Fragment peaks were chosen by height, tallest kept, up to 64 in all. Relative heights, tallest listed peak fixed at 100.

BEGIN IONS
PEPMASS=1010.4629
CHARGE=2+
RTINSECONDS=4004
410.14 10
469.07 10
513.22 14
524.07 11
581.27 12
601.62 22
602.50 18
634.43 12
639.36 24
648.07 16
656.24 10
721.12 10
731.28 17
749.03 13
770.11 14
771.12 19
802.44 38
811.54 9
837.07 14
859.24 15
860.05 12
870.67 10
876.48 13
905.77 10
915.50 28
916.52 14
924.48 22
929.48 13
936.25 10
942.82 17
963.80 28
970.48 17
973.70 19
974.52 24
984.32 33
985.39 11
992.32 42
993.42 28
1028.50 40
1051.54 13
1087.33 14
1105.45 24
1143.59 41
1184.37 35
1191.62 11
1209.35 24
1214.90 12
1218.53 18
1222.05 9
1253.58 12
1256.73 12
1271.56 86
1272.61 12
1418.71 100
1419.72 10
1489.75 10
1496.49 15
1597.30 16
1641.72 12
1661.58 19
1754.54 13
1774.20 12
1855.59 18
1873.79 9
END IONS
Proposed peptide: GDN[Deamidated]AGDAFGADLLYDYLTK
Probability correct: 95%
Monoisotopic mass: 2018.9109 Da
Backbone bonds with an ion: 11 of 18
What each peak is:
639.36 → y5+
802.44 → y6+
915.50 → y7+
1028.50 → y8+
1143.59 → y9+
1271.56 → y11+
1418.71 → y12+
1489.75 → y13+
924.48 → y17++
992.32 → b11+
1105.45 → b12+
1218.53 → b13+
1496.49 → b15+
1873.79 → b18+
513.22 → b6-H2O+
731.28 → b8-H2O+
859.24 → b10-H2O+
1641.72 → b16-H2O+
916.52 → y7+ isotope
993.42 → b11+ isotope
1272.61 → y11+ isotope
1419.72 → y12+ isotope

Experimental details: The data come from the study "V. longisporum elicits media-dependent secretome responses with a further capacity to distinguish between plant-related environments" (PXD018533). Sample source (organism): Verticillium longisporum. The sample: strain: Vl43; material: culture supernatant (exoproteome); medium: simulated xylem medium; time: 4 days in test medium after 4 days pre-culture. The digesting enzyme was trypsin. MS instrument: LTQ Orbitrap Velos | fragmentation: CID. The fragment scans are low resolution (about ±0.5 m/z).